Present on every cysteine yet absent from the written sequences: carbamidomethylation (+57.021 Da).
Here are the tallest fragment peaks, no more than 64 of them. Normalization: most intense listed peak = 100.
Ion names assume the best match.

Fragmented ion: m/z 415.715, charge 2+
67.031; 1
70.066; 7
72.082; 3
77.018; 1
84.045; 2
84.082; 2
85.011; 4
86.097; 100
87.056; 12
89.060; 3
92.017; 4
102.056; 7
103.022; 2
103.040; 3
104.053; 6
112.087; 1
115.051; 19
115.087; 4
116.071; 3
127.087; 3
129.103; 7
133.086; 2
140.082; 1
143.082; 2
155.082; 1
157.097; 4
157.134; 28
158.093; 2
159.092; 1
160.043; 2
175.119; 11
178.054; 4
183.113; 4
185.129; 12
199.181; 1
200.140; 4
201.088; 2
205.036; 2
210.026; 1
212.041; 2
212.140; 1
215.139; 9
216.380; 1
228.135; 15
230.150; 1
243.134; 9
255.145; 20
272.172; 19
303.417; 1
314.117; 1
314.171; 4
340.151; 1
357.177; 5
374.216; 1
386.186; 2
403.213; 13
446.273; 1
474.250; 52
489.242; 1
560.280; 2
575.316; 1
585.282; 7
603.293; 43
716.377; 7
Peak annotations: 175.119 y1, 272.172 y2, 403.213 y3, 474.250 y4, 603.293 y5, 716.377 y6, 115.051 b1, 228.135 b2, 357.177 b3, 158.093 y1-NH3, 255.145 y2-NH3, 386.186 y3-NH3, 585.282 y5-H2O, 87.056 a1, 200.140 a2, 201.088 internal EA, 215.139 internal LE-CO, 243.134 internal LE, 314.171 internal LEA, 70.066 immonium P, 84.045 immonium E-H2O, 86.097 immonium L/I, 102.056 immonium E, 104.053 immonium M, 112.087 immonium R-NH3
Best match: [+43.0058]-ALEAMPR
Certainty: good, 85%
Mods: carbamylation on the N-terminus
Formula: C34H59N11O11S
Bond coverage: 6 of 6
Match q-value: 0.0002
Protein match: Aspartate-semialdehyde dehydrogenase (asd, A0A0S4KP53)
Residues: 121-127
Observed mass: 829.415 Da
Residues the ladder does not order: none

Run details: The specimen is from Candidatus Nitrospira inopinata. The peptides result from digestion with trypsin. Precursors were fragmented using HCD; instrument: Q Exactive HF.